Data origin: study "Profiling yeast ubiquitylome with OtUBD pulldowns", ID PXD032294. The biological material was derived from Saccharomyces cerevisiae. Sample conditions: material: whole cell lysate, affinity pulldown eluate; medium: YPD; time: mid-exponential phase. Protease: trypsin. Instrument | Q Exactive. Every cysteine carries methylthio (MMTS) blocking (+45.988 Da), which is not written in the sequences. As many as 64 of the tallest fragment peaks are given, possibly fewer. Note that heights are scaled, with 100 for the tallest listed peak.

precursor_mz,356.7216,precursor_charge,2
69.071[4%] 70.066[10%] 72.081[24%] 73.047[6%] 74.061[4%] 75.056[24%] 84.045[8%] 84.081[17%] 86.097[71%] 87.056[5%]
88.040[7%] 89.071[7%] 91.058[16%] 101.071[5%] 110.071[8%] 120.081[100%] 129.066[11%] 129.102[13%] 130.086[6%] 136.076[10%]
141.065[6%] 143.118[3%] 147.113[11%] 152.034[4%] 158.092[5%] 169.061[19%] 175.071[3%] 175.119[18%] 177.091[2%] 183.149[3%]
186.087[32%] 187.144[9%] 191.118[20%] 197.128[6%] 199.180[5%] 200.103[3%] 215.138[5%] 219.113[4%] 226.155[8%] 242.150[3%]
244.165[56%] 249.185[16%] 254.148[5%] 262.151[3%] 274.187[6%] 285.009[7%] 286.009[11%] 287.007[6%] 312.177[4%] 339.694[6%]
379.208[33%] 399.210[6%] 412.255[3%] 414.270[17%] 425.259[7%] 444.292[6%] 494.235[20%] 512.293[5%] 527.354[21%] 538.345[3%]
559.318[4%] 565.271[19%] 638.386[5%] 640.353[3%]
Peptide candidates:
1) GQIGLPK | 90%
Mods: none
Molecular formula: C32H57N9O9
Monoisotopic mass: 711.4279 Da
Precursor error: +1.0 ppm
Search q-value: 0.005
Order not shown by the fragments: G1-Q2, G4-L5
Fragment ions: 86.10 [imm(L/I)], 244.17 [y2], 186.09 [b2], 527.35 [y5], 169.06 [b2-NH3], 84.08 [imm(K-NH3)], 414.27 [y4], 129.10 [y1-H2O], 147.11 [y1], 70.07 [imm(P)], 226.16 [y2-H2O], 84.05 [imm(Q-NH3)], 130.09 [y1-NH3], 158.09 [a2], 101.07 [imm(Q)], 638.39 [y6-NH3], 412.26 [internal QIGL]